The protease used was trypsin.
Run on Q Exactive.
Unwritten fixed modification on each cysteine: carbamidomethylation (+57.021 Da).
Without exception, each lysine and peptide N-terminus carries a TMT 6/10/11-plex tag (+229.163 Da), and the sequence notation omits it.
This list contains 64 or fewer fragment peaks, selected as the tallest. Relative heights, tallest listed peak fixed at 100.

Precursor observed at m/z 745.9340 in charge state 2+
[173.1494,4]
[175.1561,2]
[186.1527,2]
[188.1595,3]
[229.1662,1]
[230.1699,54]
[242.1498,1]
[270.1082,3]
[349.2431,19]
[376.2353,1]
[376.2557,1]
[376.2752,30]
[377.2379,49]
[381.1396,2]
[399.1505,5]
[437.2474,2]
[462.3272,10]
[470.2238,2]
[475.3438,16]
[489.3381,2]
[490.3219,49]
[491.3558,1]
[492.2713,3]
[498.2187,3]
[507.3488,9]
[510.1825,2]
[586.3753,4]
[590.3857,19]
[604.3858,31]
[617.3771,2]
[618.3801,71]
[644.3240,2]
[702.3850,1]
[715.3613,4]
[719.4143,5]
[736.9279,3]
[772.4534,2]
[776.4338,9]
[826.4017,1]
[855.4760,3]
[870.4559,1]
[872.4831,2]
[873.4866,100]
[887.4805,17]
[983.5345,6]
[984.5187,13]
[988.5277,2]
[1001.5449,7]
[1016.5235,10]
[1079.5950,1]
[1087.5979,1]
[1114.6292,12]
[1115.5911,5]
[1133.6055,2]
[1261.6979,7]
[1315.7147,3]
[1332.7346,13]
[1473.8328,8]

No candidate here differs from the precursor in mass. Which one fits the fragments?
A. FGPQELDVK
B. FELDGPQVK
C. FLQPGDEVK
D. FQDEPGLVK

C, sequence FLQPGDEVK.

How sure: confident
Marked peaks:
230.1699: tag ion
242.1498: int(LQ)
270.1082: int(PGD)
349.2431: a1
376.2752: y1
377.2379: b1
399.1505: int(PGDE)
437.2474: y6²⁺
462.3272: a2
475.3438: y2
490.3219: b2
492.2713: y7-H2O²⁺
498.2187: int(PGDEV)
586.3753: y3-H2O
590.3857: a3
604.3858: y3
618.3801: b3
702.3850: y4-NH3
719.4143: y4
736.9279: precursor-H2O²⁺
772.4534: b5
776.4338: y5
855.4760: y6-H2O
870.4559: b6-NH3
873.4866: y6
887.4805: b6
983.5345: y7-H2O
984.5187: y7-NH3
988.5277: a7
1001.5449: y7
1016.5235: b7
1087.5979: a8
1114.6292: y8
1115.5911: b8